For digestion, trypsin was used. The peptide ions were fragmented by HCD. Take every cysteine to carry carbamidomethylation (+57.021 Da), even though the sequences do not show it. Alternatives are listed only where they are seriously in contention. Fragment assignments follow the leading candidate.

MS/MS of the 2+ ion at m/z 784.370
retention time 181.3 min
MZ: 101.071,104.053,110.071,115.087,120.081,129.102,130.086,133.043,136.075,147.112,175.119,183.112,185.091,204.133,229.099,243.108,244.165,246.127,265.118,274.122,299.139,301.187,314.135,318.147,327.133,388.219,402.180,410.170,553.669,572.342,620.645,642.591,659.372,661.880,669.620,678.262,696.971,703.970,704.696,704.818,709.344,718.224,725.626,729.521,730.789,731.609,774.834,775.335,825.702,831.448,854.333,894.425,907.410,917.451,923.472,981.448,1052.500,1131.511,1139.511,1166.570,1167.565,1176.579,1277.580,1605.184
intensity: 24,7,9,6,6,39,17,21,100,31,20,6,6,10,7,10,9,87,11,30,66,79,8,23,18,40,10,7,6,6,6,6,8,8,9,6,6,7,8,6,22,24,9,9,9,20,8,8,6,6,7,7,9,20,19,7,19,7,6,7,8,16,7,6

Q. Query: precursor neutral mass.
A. 1566.725 Da, which is the difference m/z − 1.00728 multiplied by 2.

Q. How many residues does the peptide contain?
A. The peptide is 14 residues long.

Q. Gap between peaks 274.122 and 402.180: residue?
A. Peak-to-peak difference 128.058; matches glutamine (Q), residue mass 128.059.

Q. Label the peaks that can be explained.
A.
| m/z | ion |
|---|---|
| 147.112 | y1 +K |
| 204.133 | y2 +G |
| 301.187 | y3 +P |
| 388.219 | y4 +S |
| 572.342 | y6 +AL |
| 659.372 | y7 +S |
| 923.472 | y9 +TY |
| 1166.570 | y11 +NE |
| 274.122 | b2 +CL |
| 402.180 | b3 +Q |
| 129.102 | y1-H2O |
| 130.086 | y1-NH3 |
| 133.043 | a1 |
| 246.127 | a2 |
| 185.091 | int(SP) |
| 243.108 | int(QN) |
| 265.118 | int(TY) |
| 101.071 | immonium Q |
| 136.075 | immonium Y |
| 1167.565 | y11 iso1 |

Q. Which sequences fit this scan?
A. CLQNETYSALSPGK
Est. probability: 90%